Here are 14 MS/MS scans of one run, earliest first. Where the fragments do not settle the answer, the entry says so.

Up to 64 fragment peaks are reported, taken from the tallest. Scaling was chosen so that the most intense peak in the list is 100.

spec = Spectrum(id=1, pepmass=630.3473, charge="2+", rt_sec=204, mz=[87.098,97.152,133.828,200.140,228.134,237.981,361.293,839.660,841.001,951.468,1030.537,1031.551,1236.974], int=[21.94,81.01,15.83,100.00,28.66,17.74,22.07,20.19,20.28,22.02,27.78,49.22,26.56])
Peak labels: 1031.551 -> y10, 228.134 -> b2 +VQ, 200.140 -> a2
Peptide: VQAALEKASEGR with an M+1 precursor (confidence 55%)
Precursor neutral mass: 1258.680 Da (M+1 peak)

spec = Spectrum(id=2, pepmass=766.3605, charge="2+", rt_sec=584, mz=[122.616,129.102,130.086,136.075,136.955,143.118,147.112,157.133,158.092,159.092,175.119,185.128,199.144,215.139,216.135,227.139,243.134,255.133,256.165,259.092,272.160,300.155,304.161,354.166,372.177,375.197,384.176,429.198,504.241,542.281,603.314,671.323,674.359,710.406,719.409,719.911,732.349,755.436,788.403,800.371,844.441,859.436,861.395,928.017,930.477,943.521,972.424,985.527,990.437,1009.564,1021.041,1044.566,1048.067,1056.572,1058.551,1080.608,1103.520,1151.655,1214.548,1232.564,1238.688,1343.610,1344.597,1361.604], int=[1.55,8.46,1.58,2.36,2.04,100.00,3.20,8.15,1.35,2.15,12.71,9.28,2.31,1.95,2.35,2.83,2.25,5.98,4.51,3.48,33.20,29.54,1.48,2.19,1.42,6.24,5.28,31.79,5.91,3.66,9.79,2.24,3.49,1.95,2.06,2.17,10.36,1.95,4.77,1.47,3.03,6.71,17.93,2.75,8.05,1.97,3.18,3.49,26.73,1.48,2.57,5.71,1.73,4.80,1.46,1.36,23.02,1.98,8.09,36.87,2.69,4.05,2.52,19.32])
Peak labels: 175.119 -> y1 +R, 304.161 -> y2 +E, 375.197 -> y3 +A, 504.241 -> y4 +E, 603.314 -> y5 +V, 732.349 -> y6 +E, 861.395 -> y7 +E, 990.437 -> y8 +E, 1103.520 -> y9 +L, 1232.564 -> y10 +E, 1361.604 -> y11 +E, 300.155 -> b2 +(+57.02)-IE, 429.198 -> b3 +E, 542.281 -> b4 +L, 671.323 -> b5 +E, 800.371 -> b6 +E, 158.092 -> y1-NH3, 972.424 -> y8-H2O, 1214.548 -> y10-H2O, 143.118 -> a1, 272.160 -> a2, 215.139 -> int(EL-CO), 243.134 -> int(EL), 259.092 -> int(EE), 354.166 -> int(EEL-H2O), 372.177 -> int(EEL)
Peptide: (+57.02)-IEELEEEVEAER (confidence 70%)
Precursor neutral mass: 1530.706 Da

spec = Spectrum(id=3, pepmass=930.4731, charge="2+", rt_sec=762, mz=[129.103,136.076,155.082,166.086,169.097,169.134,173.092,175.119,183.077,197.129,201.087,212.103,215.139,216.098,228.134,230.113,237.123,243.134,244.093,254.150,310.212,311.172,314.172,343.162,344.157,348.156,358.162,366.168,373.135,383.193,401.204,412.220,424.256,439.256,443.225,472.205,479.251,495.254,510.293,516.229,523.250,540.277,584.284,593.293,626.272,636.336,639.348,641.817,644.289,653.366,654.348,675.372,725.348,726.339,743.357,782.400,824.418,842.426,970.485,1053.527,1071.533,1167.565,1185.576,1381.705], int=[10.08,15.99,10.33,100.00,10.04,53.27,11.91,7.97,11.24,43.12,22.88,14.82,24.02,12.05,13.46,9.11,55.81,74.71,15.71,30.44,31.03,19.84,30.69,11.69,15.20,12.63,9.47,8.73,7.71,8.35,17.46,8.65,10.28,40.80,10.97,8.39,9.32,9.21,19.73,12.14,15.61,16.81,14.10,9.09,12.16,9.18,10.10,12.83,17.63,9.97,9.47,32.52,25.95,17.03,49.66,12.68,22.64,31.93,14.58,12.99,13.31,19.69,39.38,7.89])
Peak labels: 166.086 -> y1 +F, 237.123 -> y2 +A, 366.168 -> y3 +E, 479.251 -> y4 +L, 675.372 -> y6 +PV, 401.204 -> b4, 516.229 -> b5 +D, 644.289 -> b6 +Q, 743.357 -> b7 +V, 842.426 -> b8 +V, 970.485 -> b9 +Q, 1071.533 -> b10 +T, 1185.576 -> b11 +N, 1381.705 -> b13 +PV, 348.156 -> y3-H2O, 254.150 -> b3-H2O, 383.193 -> b4-H2O, 626.272 -> b6-H2O, 725.348 -> b7-H2O, 824.418 -> b8-H2O, 1053.527 -> b10-H2O, 1167.565 -> b11-H2O, 169.134 -> int(PV-CO), 173.092 -> int(EA-CO), 183.077 -> int(EA-H2O), 197.129 -> int(PV), 201.087 -> int(EA), 212.103 -> int(NP), 215.139 -> int(TL), 216.098 -> int(TN), 228.134 -> int(QV), 230.113 -> int(QT), 243.134 -> int(LE), 244.093 -> int(DQ), 310.212 -> int(PVL), 311.172 -> int(NPV), 314.172 -> int(LEA), 343.162 -> int(DQV), 344.157 -> int(QTN), 358.162 -> int(LED), 373.135 -> int(EDQ), 412.220 -> int(TNPV), 424.256 -> int(NPVL), 439.256 -> int(PVLE), 443.225 -> int(VQTN), 472.205 -> int(EDQV), 510.293 -> int(PVLEA)
Peptide: GTLEDQVVQTNPVLEAF (confidence 99%)
Error: +0.2 ppm | Precursor neutral mass: 1858.932 Da

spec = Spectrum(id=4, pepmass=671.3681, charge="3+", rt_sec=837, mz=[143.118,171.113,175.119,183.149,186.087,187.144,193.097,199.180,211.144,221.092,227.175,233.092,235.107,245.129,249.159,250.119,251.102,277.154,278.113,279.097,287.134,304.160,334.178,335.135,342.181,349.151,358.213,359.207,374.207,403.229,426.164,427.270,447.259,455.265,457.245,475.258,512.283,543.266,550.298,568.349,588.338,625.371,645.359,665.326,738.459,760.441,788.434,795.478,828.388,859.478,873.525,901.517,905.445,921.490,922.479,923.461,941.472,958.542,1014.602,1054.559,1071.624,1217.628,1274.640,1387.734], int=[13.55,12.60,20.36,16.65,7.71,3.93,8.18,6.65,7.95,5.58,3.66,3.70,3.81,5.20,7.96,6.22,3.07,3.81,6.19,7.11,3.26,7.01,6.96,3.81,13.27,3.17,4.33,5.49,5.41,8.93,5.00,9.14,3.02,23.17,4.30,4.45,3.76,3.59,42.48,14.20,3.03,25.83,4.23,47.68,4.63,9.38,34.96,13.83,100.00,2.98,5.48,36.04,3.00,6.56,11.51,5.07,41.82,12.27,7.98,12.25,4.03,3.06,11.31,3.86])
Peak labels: no ion series assigned
Peptide: no peptide assigned
Precursor neutral mass: 2011.082 Da

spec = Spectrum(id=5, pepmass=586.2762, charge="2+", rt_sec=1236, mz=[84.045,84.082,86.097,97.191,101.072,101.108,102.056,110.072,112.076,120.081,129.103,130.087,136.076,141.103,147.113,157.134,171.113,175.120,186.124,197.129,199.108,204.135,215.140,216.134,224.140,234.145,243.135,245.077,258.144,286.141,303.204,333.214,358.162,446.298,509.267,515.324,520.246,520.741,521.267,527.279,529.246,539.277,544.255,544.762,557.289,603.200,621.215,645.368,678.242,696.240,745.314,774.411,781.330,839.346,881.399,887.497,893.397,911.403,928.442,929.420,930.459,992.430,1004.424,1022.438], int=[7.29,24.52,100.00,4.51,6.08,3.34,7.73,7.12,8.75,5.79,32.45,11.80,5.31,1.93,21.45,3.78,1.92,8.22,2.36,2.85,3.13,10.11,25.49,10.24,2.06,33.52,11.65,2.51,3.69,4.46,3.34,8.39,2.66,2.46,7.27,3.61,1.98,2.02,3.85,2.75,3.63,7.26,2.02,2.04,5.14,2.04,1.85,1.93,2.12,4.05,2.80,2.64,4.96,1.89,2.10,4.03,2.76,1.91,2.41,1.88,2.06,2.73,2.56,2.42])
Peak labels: 147.113 -> y1 +K, 234.145 -> y2 +S, 333.214 -> y3 +V, 446.298 -> y4 +L, 929.420 -> y8, 243.135 -> b2 +LE, 358.162 -> b3 +D, 839.346 -> b7, 129.103 -> y1-H2O, 130.087 -> y1-NH3, 216.134 -> y2-H2O, 515.324 -> y5-H2O, 911.403 -> y8-H2O, 621.215 -> b5-H2O, 215.140 -> a2, 245.077 -> int(ED), 84.045 -> E-H2O immonium, 84.082 -> K-NH3 immonium, 86.097 -> L/I immonium, 101.072 -> Q immonium, 101.108 -> K immonium, 102.056 -> E immonium
Peptide: LEDEQSLVSK plus an aluminium ion in place of three protons (+23.958 Da), site not determined (confidence 90%)
Precursor neutral mass: 1170.538 Da

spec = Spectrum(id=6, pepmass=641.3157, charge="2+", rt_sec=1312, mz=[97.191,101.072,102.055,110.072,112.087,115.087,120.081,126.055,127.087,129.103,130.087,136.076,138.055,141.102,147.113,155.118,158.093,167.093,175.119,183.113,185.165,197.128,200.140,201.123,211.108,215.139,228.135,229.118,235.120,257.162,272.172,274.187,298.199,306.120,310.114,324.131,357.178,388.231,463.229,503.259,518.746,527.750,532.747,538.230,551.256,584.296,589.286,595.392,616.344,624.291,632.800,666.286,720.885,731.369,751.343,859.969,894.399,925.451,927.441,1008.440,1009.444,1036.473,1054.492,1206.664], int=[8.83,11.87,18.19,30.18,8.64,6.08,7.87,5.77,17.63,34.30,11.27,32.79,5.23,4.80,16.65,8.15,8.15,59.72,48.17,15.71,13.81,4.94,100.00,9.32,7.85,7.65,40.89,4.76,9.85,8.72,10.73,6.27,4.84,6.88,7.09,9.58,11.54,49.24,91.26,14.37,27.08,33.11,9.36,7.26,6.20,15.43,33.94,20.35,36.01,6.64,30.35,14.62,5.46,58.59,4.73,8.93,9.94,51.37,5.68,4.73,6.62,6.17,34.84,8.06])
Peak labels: 175.119 -> y1 +R, 274.187 -> y2 +V, 388.231 -> y3 +N, 503.259 -> y4 +D, 616.344 -> y5 +L, 731.369 -> y6 +D, 925.451 -> y7 +H(+57.02), 463.229 -> y7++, 1054.492 -> y8 +E, 527.750 -> y8++, 584.296 -> y9++ +L, 228.135 -> b2 +NL, 357.178 -> b3 +E, 551.256 -> b4 +H(+57.02), 666.286 -> b5 +D, 894.399 -> b7 +LD, 1008.440 -> b8 +N, 158.093 -> y1-NH3, 257.162 -> y2-NH3, 1036.473 -> y8-H2O, 518.746 -> y8-H2O++, 211.108 -> b2-NH3, 200.140 -> a2, 632.800 -> prec-NH3++, 201.123 -> int(DL-CO), 229.118 -> int(DL), 306.120 -> int(EH(+57.02)-H2O), 310.114 -> int(H(+57.02)D), 324.131 -> int(EH(+57.02)), 538.230 -> int(H(+57.02)DLD), 102.055 -> E immonium, 110.072 -> H immonium, 112.087 -> R-NH3 immonium
Peptide: NLEH(+57.02)DLDNVR (confidence 75%)
Precursor neutral mass: 1280.617 Da

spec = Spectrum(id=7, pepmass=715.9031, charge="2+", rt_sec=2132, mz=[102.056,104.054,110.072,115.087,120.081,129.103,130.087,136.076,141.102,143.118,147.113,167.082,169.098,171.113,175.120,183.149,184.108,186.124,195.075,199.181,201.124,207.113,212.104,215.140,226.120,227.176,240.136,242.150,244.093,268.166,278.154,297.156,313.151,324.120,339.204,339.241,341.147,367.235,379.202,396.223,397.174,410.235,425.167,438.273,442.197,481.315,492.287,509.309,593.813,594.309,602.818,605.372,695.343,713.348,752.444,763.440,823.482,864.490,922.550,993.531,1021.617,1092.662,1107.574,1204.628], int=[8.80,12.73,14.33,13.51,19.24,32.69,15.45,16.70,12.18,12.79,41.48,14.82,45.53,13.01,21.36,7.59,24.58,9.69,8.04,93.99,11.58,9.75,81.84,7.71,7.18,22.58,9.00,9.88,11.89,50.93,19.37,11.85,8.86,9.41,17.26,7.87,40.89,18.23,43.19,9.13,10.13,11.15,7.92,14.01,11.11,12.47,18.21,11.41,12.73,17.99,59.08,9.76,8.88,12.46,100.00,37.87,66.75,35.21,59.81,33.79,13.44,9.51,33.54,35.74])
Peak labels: no ion series assigned
Peptide: no reliable match
Precursor neutral mass: 1429.792 Da

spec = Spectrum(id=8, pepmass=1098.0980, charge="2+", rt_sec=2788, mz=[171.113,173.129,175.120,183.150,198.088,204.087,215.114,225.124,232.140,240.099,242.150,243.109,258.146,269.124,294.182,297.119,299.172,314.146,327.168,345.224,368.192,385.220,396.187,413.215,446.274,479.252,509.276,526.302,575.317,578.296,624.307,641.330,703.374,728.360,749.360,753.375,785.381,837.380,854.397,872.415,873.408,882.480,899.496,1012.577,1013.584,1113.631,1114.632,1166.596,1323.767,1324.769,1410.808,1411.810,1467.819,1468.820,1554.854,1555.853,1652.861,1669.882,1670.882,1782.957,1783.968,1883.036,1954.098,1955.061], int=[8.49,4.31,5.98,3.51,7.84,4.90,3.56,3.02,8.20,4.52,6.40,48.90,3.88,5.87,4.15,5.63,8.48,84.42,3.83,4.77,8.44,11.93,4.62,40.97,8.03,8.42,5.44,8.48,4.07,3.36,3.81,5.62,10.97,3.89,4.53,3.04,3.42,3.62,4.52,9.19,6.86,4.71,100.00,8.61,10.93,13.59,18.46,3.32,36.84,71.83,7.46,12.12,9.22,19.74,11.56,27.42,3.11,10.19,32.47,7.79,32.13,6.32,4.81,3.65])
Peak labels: 175.120 -> y1 +R, 232.140 -> y2 +G, 345.224 -> y3 +L, 446.274 -> y4 +T, 575.317 -> y5 +E, 703.374 -> y7 +GA, 899.496 -> y9 +PV, 1012.577 -> y10 +I, 1113.631 -> y11 +T, 1323.767 -> y13 +PI, 1410.808 -> y14 +S, 1467.819 -> y15 +G, 1554.854 -> y16 +S, 1669.882 -> y17 +D, 1782.957 -> y18 +L, 243.109 -> b2 +(+57.02)-GQ, 314.146 -> b3 +A, 413.215 -> b4 +V, 526.302 -> b5 +L, 641.330 -> b6 +D, 728.360 -> b7 +S, 785.381 -> b8 +G, 872.415 -> b9 +S, 882.480 -> y9-NH3, 1652.861 -> y17-NH3, 297.119 -> b3-NH3, 396.187 -> b4-NH3, 509.276 -> b5-NH3, 624.307 -> b6-NH3, 854.397 -> b9-H2O, 215.114 -> a2, 385.220 -> a4, 171.113 -> int(AV), 299.172 -> int(QAV), 1013.584 -> y10 isotope, 1114.632 -> y11 isotope, 1411.810 -> y14 isotope
Peptide: (+57.02)-GQAVLDSGSPITIPVGAETLGR (confidence 70%)
Precursor neutral mass: 2194.181 Da

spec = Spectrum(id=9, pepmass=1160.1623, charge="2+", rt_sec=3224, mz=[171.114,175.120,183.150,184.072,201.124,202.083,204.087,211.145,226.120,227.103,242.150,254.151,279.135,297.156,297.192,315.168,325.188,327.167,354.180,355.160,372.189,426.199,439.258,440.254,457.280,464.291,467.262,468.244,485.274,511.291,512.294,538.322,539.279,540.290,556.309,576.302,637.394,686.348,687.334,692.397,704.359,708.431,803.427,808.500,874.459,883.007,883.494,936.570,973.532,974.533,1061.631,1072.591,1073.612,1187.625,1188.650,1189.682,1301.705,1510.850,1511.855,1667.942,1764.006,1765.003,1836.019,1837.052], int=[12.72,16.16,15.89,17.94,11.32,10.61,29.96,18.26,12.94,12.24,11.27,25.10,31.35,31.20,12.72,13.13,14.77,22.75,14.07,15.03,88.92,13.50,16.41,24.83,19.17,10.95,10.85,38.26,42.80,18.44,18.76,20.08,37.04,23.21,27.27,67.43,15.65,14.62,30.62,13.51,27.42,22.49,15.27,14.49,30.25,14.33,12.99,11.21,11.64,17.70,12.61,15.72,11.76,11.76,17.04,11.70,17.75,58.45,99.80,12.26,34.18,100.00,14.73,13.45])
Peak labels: 576.302 -> y6, 704.359 -> y7 +Q, 803.427 -> y8 +V, 874.459 -> y9 +A, 973.532 -> y10 +V, 1072.591 -> y11 +V, 1187.625 -> y12 +D, 1510.850 -> y15 +PII, 1764.006 -> y18 +PGV, 202.083 -> b2 +(+57.02)-GS, 315.168 -> b3 +L, 372.189 -> b4 +G, 485.274 -> b5 +L, 556.309 -> b6 +A, 686.348 -> y7-H2O, 687.334 -> y7-NH3, 184.072 -> b2-H2O, 297.156 -> b3-H2O, 354.180 -> b4-H2O, 467.262 -> b5-H2O, 457.280 -> a5, 226.120 -> int(APG), 242.150 -> int(GLA), 254.151 -> int(PGV), 325.188 -> int(VQP), 439.258 -> int(PIID), 464.291 -> int(PGVPI), 538.322 -> int(PIIDV), 637.394 -> int(PIIDVV), 1511.855 -> y15 isotope
Peptide: (+57.02)-GSLGLAPGVPIIDVVAVQPSGTSK (confidence 75%)
Precursor neutral mass: 2318.310 Da

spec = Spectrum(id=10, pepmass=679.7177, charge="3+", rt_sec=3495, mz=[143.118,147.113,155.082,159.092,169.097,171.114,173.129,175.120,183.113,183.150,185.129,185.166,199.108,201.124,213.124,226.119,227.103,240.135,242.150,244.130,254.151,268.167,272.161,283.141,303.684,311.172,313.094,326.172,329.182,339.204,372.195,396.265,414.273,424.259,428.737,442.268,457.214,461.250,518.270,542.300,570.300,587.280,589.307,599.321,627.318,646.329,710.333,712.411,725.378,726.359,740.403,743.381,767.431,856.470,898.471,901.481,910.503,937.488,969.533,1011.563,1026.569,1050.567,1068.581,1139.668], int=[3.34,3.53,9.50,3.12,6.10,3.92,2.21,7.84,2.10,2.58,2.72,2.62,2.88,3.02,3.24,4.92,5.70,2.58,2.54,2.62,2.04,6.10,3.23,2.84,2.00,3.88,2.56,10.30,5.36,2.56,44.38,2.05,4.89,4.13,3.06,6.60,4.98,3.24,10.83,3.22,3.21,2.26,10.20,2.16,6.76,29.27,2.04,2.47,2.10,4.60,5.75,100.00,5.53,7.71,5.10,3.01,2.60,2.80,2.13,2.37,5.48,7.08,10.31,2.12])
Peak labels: no ion series assigned
Peptide: no reliable match
Precursor neutral mass: 2036.131 Da

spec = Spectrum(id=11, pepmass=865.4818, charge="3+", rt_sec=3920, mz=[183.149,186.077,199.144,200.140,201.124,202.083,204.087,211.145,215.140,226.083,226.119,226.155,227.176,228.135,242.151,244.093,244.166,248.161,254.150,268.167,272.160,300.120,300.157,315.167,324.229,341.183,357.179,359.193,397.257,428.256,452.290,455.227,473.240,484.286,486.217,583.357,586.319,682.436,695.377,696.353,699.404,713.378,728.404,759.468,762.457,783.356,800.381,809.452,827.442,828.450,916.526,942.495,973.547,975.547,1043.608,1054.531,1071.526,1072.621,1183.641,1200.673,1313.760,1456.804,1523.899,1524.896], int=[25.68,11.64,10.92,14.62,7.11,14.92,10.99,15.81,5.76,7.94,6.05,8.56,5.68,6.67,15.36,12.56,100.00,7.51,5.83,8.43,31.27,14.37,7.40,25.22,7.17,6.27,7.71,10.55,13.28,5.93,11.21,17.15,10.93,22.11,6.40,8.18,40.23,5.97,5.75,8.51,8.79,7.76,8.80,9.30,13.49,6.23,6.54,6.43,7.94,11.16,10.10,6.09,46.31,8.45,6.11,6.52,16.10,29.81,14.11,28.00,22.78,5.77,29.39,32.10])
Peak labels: 397.257 -> y3 +HLK, 484.286 -> y4 +S, 583.357 -> y5 +V, 682.436 -> y6 +V, 916.526 -> y8 +SF, 973.547 -> y9 +G, 1072.621 -> y10 +V, 1200.673 -> y11 +Q, 1313.760 -> y12 +I, 1523.899 -> y14 +PI, 762.457 -> y14++, 272.160 -> b2 +(+57.02)-TI, 359.193 -> b3 +S, 473.240 -> b4 +N, 586.319 -> b5 +L, 699.404 -> b6 +L, 828.450 -> b7 +E, 942.495 -> b8 +N, 1071.526 -> b9 +E, 1183.641 -> y11-NH3, 254.150 -> b2-H2O, 341.183 -> b3-H2O, 455.227 -> b4-H2O, 244.166 -> a2, 183.149 -> int(PI-CO), 199.144 -> int(VV), 200.140 -> int(NL-CO), 201.124 -> int(IS), 202.083 -> int(SN), 211.145 -> int(PI), 226.083 -> int(EN-H2O), 227.176 -> int(LL), 228.135 -> int(NL), 242.151 -> int(IQ), 244.093 -> int(EN), 315.167 -> int(ISN), 324.229 -> int(PII), 357.179 -> int(LEN), 452.290 -> int(PIIQ), 486.217 -> int(LENE), 1524.896 -> y14 isotope
Peptide: (+57.02)-TISNLLENEPIIQVGSFVVSHLK (confidence 75%)
Precursor neutral mass: 2593.424 Da

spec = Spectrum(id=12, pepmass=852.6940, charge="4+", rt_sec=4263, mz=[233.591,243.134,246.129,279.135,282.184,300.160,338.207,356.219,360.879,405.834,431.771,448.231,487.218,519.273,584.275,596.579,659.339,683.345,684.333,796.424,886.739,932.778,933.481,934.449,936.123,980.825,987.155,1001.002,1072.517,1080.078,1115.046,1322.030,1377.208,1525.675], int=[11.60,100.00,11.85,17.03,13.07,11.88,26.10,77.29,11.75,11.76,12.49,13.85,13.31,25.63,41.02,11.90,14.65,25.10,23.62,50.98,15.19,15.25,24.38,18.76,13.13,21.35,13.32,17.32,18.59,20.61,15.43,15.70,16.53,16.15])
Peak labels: 448.231 -> y3 +C(+57.02)LR, 519.273 -> y4 +A, 684.333 -> y12++, 1525.675 -> y14 +SA, 1072.517 -> y19++, 243.134 -> b2 +EL, 356.219 -> b3 +L, 338.207 -> b3-H2O, 282.184 -> int(PAL), 487.218 -> int(PPYE), 584.275 -> int(PPPYE), 683.345 -> int(PPPYEV)
Peptide: ELLLPPPYEVLPQFFVSAPALQQATDAC(+57.02)LR plus an aluminium ion in place of three protons (+23.958 Da), site not determined (confidence 40%)
Precursor neutral mass: 3406.747 Da

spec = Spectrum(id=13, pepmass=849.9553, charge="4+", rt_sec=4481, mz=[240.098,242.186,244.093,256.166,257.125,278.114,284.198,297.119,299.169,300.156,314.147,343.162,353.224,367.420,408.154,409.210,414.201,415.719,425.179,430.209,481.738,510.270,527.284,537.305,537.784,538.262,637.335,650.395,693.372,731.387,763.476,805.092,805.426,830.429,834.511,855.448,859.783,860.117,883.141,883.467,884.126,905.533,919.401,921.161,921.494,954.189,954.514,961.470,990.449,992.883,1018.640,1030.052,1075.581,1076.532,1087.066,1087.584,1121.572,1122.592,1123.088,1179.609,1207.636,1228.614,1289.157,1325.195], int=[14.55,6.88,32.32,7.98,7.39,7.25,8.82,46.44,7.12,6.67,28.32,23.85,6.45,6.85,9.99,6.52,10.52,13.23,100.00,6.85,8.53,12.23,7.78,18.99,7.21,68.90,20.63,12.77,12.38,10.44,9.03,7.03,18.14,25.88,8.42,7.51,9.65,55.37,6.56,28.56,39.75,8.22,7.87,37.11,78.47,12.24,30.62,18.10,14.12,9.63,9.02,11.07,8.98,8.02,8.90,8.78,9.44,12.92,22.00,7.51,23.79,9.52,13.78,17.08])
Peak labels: 693.372 -> y5, 830.429 -> y6 +H, 415.719 -> y6++, 961.470 -> y7 +M, 537.784 -> y8++ +I, 805.092 -> y21+++, 883.141 -> y23+++ +AY, 314.147 -> b3 +QGQ, 425.179 -> b4 +Q(-17.03), 538.262 -> b5 +L, 637.335 -> b6 +V, 297.119 -> b3-NH3, 408.154 -> b4-NH3, 1207.636 -> b12-H2O, 510.270 -> a5, 284.198 -> int(VLA), 300.156 -> int(LAD), 805.426 -> y21+++ isotope
Peptide: QGQQ(-17.03)LVLAYGLADSVRVEIADLIMHFDQKR (confidence 30%)
Precursor neutral mass: 3395.792 Da

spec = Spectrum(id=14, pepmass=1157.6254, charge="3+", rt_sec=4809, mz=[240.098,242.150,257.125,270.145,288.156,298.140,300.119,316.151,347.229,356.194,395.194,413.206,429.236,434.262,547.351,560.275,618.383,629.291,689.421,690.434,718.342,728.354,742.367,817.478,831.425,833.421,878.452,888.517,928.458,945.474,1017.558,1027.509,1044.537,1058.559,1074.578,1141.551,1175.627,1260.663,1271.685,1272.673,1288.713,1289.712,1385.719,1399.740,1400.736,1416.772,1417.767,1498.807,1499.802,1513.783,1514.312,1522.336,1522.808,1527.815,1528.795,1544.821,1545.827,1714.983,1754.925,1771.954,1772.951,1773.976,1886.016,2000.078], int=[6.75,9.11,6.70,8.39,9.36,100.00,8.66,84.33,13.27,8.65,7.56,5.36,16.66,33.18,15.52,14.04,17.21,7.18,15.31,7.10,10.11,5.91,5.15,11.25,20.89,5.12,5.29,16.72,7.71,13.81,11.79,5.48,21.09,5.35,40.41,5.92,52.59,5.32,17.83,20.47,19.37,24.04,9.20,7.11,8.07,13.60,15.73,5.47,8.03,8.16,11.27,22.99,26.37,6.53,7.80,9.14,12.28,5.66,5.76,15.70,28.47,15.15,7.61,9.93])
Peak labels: 347.229 -> y3 +SIK, 434.262 -> y4 +S, 547.351 -> y5 +L, 618.383 -> y6 +A, 689.421 -> y7 +A, 817.478 -> y8 +Q, 888.517 -> y9 +A, 1017.558 -> y10 +E, 1074.578 -> y11 +G, 1175.627 -> y12 +T, 1288.713 -> y13 +L, 1416.772 -> y14 +Q, 1544.821 -> y15 +Q, 1771.954 -> y18 +GGL, 316.151 -> b3 +DSI, 429.236 -> b4 +I, 728.354 -> b7 +PN(+0.98)S, 1271.685 -> y13-NH3, 1399.740 -> y14-NH3, 1527.815 -> y15-NH3, 1754.925 -> y18-NH3, 298.140 -> b3-H2O, 288.156 -> a3, 242.150 -> int(LQ), 257.125 -> int(QQ), 300.119 -> int(PN(+0.98)S), 356.194 -> int(GGLQ), 413.206 -> int(IPN(+0.98)S), 560.275 -> int(PN(+0.98)SLF), 1289.712 -> y13 isotope, 1400.736 -> y14-NH3 isotope, 1417.767 -> y14 isotope, 1545.827 -> y15 isotope, 1772.951 -> y18 isotope
Peptide: DSIIPN(+0.98)SLFSALNVNIGGLQQLTGEAQAALSSIK (confidence 70%) / DSIIPNSLFSALNVN(+0.98)IGGLQQLTGEAQAALSSIK (confidence 10%) / DSIIPNSLFSALNVNIGGLQQLTGEAQAALSSIK with an M+1 precursor (confidence 5%) / DSIIPNSLFSALN(+0.98)VNIGGLQQLTGEAQAALSSIK (confidence 5%)
Precursor neutral mass: 3469.854 Da

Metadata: Conditions of this sample: material: dried whole insect powder. The sample was digested using trypsin. Data acquired on Q Exactive HF.